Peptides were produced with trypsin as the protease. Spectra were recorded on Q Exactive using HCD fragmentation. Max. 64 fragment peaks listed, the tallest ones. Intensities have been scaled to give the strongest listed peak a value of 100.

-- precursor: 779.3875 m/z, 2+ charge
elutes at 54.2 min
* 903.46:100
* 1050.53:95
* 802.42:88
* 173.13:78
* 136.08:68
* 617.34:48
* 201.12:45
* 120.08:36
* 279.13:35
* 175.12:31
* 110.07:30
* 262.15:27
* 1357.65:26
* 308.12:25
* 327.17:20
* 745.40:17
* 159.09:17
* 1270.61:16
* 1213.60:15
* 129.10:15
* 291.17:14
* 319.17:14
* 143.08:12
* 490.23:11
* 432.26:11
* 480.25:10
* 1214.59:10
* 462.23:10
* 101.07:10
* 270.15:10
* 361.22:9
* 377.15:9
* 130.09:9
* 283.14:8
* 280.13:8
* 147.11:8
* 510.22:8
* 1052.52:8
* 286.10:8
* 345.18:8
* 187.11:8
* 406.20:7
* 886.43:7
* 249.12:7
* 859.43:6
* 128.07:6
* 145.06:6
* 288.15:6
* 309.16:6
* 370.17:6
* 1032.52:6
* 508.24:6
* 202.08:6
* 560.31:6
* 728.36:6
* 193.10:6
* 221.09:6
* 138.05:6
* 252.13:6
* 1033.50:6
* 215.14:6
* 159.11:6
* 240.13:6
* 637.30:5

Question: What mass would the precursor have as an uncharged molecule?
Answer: Computed: 1556.760 Da. Method: (m/z − 1.00728) × 2.

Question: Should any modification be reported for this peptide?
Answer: No.

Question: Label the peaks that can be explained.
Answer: {"y1": 175.12, "y2": 262.15, "y3": 361.22, "y4": 432.26, "y5": 560.31, "y6": 617.34, "y7": 745.40, "y8": 802.42, "y9": 903.46, "y10": 1050.53, "y11": 1213.60, "y12": 1270.61, "y13": 1357.65, "b2": 201.12, "b3": 288.15, "b4": 345.18, "b5": 508.24, "y7-NH3": 728.36, "y9-NH3": 886.43, "y10-H2O": 1032.52, "y10-NH3": 1033.50, "b3-H2O": 270.15, "b4-H2O": 327.17, "b5-H2O": 490.23, "b6-H2O": 637.30, "a2": 173.13, "internal SG": 145.06, "internal VS-CO": 159.11, "internal VS": 187.11, "internal GY-CO": 193.10, "internal GY": 221.09, "internal FT": 249.12, "internal SGY": 308.12, "immonium Q": 101.07, "immonium F": 120.08, "immonium Y": 136.08}

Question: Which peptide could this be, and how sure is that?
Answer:
1. SLSGYFTGQGQAVSR	very high

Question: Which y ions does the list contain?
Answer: y1, y2, y3, y4, y5, y6, y7, y8, y9, y10, y11, y12 and y13.

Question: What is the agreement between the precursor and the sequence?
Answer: theoretical_mz=779.3864; error=+1.4 ppm.